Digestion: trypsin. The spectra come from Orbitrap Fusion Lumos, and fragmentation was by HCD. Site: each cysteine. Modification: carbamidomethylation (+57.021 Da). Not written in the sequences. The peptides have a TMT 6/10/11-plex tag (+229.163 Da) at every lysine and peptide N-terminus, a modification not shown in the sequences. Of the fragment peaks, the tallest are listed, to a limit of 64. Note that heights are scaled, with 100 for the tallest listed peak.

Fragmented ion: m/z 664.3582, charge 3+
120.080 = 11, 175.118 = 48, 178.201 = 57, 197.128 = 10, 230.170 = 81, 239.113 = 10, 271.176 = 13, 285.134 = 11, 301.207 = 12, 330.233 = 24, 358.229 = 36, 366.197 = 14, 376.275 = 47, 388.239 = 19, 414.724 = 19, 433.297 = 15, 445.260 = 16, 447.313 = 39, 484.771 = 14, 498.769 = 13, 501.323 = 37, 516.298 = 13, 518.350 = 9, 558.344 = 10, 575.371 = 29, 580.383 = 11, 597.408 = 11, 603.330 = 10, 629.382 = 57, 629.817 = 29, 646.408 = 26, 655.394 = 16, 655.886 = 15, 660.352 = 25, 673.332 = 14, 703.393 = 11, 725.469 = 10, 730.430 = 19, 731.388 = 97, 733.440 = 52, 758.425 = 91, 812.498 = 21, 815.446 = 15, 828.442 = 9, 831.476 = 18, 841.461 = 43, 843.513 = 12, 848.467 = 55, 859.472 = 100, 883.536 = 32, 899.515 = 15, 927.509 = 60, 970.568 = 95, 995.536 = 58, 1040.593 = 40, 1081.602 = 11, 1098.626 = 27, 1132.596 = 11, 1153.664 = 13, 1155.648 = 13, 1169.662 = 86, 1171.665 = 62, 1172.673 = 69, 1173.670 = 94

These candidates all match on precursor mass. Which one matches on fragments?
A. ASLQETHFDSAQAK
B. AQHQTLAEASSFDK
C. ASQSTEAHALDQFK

The answer is ASLQETHFDSAQAK, option A.

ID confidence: very high
Peaks accounted for:
859.472  b6
758.425  b5
230.170  whole tag
995.536  y7
629.382  b4
848.467  y6
733.440  y5
376.275  y1
841.461  b6-H2O
447.313  y2
501.323  b3
629.817  b9++
575.371  y3
646.408  y4
388.239  b2
730.430  a5
831.476  a6
673.332  b10++
498.769  b7++
301.207  b1
120.080  Imm-F
1132.596  y8
558.344  y3-NH3